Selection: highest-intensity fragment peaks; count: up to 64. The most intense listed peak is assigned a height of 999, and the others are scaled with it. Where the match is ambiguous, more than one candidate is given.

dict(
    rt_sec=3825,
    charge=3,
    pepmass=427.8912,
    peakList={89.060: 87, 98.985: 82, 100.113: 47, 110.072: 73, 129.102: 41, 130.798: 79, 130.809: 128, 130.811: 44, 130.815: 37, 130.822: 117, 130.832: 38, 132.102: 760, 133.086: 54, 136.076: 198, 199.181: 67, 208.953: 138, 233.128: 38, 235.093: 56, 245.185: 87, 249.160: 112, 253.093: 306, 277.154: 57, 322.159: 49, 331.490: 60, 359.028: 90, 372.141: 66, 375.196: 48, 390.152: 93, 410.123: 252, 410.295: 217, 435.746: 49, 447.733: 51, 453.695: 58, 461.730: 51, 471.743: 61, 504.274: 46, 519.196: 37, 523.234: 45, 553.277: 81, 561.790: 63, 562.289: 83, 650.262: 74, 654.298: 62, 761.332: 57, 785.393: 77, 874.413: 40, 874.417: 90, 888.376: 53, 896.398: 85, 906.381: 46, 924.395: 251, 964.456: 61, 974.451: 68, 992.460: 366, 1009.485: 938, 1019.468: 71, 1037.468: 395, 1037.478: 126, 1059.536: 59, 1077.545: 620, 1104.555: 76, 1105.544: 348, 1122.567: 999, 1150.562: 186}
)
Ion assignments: y(1) (132.10), y(2) (245.19), b(2) (253.09), b(3) (390.15), b(4) (519.20), b(6) (761.33), b(7) (924.40), b(8) (1037.48), b(9) (1150.56), b(3)-H2O (372.14), b(7)-H2O (906.38), b(7)-H2O(2+) (453.70), b(8)-H2O (1019.47), a(7) (896.40), a(8) (1009.49), a(9) (1122.57), imm(H) (110.07), imm(Y) (136.08)
Top hit: DHHENKYLLL
Assignment confidence: almost certain
Runners-up: -
PTMs: none; Formula: C58H88N16O17; Theoretical neutral mass: 1280.6513 Da; Mass error: +0.3 ppm; Matched intensity: 48%; Backbone bonds with an ion: 7 of 9; Protein's organism: Homo sapiens; Measured neutral mass: 1280.652 Da; Residues whose order the peaks leave open: D1-H2, N5-K6

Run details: Species: Homo sapiens. Sample conditions: material: lung tumor tissue; clinical group: non-small cell lung carcinoma; extract: MHC class I immunoprecipitation (W6/32), eluted peptides. Note that the peptides were measured with no protease digestion. Acquisition instrument: orbitrap.